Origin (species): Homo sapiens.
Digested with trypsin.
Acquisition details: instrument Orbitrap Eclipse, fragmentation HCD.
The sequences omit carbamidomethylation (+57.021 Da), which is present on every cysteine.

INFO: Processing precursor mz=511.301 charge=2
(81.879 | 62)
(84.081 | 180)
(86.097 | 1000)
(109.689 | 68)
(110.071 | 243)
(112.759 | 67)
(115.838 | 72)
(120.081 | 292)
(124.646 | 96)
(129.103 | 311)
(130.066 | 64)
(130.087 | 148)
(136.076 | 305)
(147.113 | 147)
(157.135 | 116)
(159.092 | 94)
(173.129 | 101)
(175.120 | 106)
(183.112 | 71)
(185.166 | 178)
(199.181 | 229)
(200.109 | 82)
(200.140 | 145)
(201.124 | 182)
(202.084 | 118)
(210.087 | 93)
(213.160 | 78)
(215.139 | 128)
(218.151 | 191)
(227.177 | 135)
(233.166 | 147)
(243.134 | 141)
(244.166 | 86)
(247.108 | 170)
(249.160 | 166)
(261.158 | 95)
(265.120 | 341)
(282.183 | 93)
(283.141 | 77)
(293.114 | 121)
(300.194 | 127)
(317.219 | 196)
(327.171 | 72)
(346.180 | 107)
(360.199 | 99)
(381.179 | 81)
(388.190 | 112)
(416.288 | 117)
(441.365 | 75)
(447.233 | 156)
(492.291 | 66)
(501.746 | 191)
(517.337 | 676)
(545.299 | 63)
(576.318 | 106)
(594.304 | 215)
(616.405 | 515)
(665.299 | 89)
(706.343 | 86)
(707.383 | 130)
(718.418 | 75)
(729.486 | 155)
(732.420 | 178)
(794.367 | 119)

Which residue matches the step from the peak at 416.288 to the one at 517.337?
Gap 101.049: threonine (T), residue mass 101.048.

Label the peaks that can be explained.
86.097 immonium L/I | 517.337 y5 | 616.405 y6 | 265.120 a2 | 129.103 y1-18 | 136.076 immonium Y | 317.219 y3 | 218.151 y2 | 201.124 y2-17 | 84.081 immonium K-17 | 185.166 int(LV-28) | 729.486 y7 | 130.087 y1-17 | 147.113 y1 | 200.140 y2-18 | 300.194 y3-17 | 293.114 b2 | 416.288 y4 | 388.190 b3-18 | 213.160 int(LV)

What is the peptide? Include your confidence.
{"EYLVTVVAK": 0.99}

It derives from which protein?
Protocadherin Fat 1 (FAT1, Q14517), residues 2149 to 2157.

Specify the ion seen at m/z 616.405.
At m/z 616.405 the ion is y6, which denotes the last 6 residues (VTVVAK), charge 1+.

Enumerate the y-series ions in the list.
y1, y2, y3, y4, y5, y6 and y7.

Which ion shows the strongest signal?
Assignment for m/z 86.097: immonium L/I, i.e. the immonium ion of leucine or isoleucine.